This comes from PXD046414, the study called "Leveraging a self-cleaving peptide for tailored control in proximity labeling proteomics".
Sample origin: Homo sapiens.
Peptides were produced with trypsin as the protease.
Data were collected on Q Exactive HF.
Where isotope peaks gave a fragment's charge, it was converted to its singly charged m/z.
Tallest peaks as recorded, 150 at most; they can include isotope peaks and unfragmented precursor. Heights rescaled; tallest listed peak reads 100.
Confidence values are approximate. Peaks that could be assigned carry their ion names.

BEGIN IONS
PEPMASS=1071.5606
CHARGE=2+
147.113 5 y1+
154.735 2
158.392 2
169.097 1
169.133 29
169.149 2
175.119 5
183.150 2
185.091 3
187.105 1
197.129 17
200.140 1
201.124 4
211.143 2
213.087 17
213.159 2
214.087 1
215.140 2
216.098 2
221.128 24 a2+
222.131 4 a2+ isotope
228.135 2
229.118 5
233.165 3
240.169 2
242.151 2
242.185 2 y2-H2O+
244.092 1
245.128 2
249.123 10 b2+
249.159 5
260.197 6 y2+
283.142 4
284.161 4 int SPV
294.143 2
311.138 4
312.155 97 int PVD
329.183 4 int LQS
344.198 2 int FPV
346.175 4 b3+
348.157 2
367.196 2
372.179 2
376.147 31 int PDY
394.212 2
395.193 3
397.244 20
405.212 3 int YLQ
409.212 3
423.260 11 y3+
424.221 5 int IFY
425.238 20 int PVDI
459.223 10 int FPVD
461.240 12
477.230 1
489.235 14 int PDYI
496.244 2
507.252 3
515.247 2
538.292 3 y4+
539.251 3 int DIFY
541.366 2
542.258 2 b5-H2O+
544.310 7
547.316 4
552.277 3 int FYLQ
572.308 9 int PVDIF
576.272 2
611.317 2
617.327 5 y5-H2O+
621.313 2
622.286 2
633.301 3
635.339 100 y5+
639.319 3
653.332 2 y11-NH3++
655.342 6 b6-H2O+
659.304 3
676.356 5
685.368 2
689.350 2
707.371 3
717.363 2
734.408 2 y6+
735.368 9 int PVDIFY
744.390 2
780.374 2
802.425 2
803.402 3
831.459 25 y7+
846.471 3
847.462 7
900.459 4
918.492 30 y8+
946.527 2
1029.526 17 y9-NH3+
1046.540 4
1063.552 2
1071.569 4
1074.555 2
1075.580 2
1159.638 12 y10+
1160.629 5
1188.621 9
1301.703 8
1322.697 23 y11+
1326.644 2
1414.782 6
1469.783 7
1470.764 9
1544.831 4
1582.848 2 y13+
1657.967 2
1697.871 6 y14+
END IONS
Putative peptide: TFPVDIFYLQSPVPDYIK (99%)
Modified residues: none; Elemental formula: C105H152N20O28; Monoisotopic mass: 2141.1085 Da; Intensity explained: 62%; From protein: Probable ATP-dependent RNA helicase DHX35 (DHX35, Q9H5Z1); Residues: 242-259